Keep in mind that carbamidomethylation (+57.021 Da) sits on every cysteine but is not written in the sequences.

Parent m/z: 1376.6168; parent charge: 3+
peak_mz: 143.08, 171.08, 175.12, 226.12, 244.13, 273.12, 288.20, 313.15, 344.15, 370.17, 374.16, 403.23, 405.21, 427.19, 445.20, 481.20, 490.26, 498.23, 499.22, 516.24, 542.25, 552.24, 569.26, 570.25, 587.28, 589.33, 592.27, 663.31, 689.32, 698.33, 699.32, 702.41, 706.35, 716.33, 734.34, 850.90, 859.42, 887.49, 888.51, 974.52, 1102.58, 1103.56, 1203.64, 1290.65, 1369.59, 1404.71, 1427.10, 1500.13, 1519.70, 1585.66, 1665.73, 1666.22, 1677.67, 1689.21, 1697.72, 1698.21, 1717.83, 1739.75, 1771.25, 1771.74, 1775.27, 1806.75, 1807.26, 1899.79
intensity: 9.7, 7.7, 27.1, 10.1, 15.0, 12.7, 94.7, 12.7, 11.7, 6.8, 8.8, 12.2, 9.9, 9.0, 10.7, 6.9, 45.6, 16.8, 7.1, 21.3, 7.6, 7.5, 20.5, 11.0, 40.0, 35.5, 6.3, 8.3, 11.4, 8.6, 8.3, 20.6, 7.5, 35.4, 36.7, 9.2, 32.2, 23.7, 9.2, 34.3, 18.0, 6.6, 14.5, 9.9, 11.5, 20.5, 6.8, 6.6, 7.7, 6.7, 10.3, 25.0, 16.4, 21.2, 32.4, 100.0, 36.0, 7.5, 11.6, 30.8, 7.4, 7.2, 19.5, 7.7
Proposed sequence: AATSGQAFPQAVFDHWEM(ox)MSSDPTDNSTQSGQIVSDIR
Certainty: 55%
Competing matches: AATSGQAFPQAVFDHWEMM(ox)SSDPTDNSTQSGQIVSDIR [45%]
The doubt is over which residue is modified.
Measured neutral mass: 4126.829 Da
Labelled peaks (top candidate):
175.12 y1
288.20 y2
403.23 y3
490.26 y4
589.33 y5
702.41 y6
887.49 y8
974.52 y9
1102.58 y10
1203.64 y11
1290.65 y12
1404.71 y13
1717.83 y16
859.42 y16^2
1500.13 y26^2
143.08 b2
244.13 b3
516.24 b6
587.28 b7
734.34 b8
850.90 y16-NH3^2
226.12 b3-H2O
313.15 b4-H2O
370.17 b5-H2O
498.23 b6-H2O
499.22 b6-NH3
569.26 b7-H2O
570.25 b7-NH3
716.33 b8-H2O
706.35 a8
273.12 SGQ internal
344.15 SGQA internal
374.16 TSGQ internal

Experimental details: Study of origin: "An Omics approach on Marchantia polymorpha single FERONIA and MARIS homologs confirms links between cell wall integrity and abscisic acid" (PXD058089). The sample is from Marchantia polymorpha. Sample conditions: run type: fraction series; material: thallus with rhizoids; pooled conditions: Tak-1, Tak-2, Mpfer-1, Mpmri-1; extract: strong cation exchange fractionation; fraction: SCX fraction 8. Enzymatic digestion was performed using trypsin. Fragmentation was carried out by HCD, with Q Exactive Plus as the instrument.